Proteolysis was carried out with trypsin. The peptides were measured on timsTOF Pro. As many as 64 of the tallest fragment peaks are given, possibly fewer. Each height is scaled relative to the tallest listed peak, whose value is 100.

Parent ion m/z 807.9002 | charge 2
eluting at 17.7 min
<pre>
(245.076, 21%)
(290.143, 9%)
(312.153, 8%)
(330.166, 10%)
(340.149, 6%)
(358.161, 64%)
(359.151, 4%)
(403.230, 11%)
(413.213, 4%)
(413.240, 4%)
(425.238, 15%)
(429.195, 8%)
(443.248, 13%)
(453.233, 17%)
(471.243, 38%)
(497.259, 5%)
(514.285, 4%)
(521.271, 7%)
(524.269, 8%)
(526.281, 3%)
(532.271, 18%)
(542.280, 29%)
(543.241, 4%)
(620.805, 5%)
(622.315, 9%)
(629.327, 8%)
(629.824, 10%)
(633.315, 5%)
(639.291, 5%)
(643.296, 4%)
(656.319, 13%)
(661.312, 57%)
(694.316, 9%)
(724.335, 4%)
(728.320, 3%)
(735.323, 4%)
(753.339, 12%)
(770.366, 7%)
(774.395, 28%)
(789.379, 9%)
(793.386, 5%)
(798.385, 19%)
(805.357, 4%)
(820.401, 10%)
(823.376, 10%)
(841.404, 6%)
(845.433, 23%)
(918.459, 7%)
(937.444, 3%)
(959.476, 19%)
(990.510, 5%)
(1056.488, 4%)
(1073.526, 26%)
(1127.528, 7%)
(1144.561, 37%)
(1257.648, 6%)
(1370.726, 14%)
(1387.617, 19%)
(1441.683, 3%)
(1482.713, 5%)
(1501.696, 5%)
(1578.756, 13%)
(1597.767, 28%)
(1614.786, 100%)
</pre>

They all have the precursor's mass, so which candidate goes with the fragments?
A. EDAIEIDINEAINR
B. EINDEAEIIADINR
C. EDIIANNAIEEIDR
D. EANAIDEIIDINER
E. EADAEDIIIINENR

Option: C; peptide: EDIIANNAIEEIDR.

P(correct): 99%
Explained peaks: 290.14 [y2] | 403.23 [y3] | 532.27 [y4] | 661.31 [y5] | 774.40 [y6] | 845.43 [y7] | 959.48 [y8] | 1073.53 [y9] | 1144.56 [y10] | 1257.65 [y11] | 629.33 [y11++] | 1370.73 [y12] | 245.08 [b2] | 358.16 [b3] | 471.24 [b4] | 542.28 [b5] | 656.32 [b6] | 770.37 [b7] | 841.40 [b8] | 643.30 [y5-H2O] | 1056.49 [y9-NH3] | 1127.53 [y10-NH3] | 620.81 [y11-NH3++] | 340.15 [b3-H2O] | 453.23 [b4-H2O] | 524.27 [b5-H2O] | 639.29 [b6-NH3] | 753.34 [b7-NH3] | 330.17 [a3] | 443.25 [a4] | 514.29 [a5] | 1614.79 [precursor] | 413.21 [int IANN] | 413.24 [int DIIA] | 629.82 [y11++ 13C]